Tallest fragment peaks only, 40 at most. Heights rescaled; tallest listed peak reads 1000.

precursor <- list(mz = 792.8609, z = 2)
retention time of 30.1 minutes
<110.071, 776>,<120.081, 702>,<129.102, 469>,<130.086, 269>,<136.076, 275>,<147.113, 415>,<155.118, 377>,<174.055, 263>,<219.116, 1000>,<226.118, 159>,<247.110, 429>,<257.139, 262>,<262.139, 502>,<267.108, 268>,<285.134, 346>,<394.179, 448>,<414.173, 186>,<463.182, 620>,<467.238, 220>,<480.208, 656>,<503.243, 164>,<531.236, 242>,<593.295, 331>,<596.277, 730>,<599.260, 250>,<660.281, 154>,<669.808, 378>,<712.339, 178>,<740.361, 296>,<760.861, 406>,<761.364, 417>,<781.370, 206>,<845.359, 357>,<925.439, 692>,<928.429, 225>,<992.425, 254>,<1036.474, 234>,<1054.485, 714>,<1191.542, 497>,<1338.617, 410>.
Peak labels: 110.071 is imm. H | 120.081 is imm. F | 129.102 is y1-H2O | 130.086 is y1-NH3 | 147.113 is y1 | 219.116 is a2 | 247.110 is b2 | 257.139 is internal-FH-CO | 262.139 is y2 | 267.108 is internal-HE | 285.134 is internal-FH | 394.179 is b3 | 414.173 is b7-H2O^2+ | 463.182 is y3-NH3 | 467.238 is b4-CH4SO | 480.208 is y3 | 503.243 is a4 | 531.236 is b4 | 593.295 is y4 | 596.277 is y9^2+ | 660.281 is b5 | 669.808 is y10^2+ | 740.361 is y5 | 760.861 is parent-CH4SO^2+ | 761.364 is parent-CH4SO^2+ isotope | 845.359 is b7 | 925.439 is y7 | 928.429 is b8-CH4SO | 992.425 is b8 | 1036.474 is y8-H2O | 1054.485 is y8 | 1191.542 is y9 | 1338.617 is y10
Top candidate: M[Oxidation]VFHEGQFLW[Dioxidation]DK [90%]
Calculated monoisotopic mass: 1583.7079 Da | Explained intensity: 89% | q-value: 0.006 | Source protein: Larval serum protein 1 alpha chain (Lsp1alpha, P11995) | Protein's organism: Drosophila melanogaster | Order taken from the database: M1-V2, G6-Q7

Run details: The biological material was derived from Drosophila melanogaster. The study asks which fat body-derived humoral proteins, secreted through the Golgi, support wing imaginal disc repair in Drosophila larvae. Golgi-targeted (Mgat2-V5-TurboID), ER-targeted (BirA*G3-ER) or cytosolic (V5-TurboID) biotin ligases were expressed in the fat body. Biotinylated hemolymph proteins were profiled at 0 h and 6 h after genetic wing disc ablation, or without ablation, in three biological replicates. Recorded for this sample: material: larval hemolymph; genotype: fat body Mgat2-V5-TurboID (Golgi-targeted); treatment: wing disc ablation. The digest was prepared with trypsin. Instrument: Q Exactive, HCD.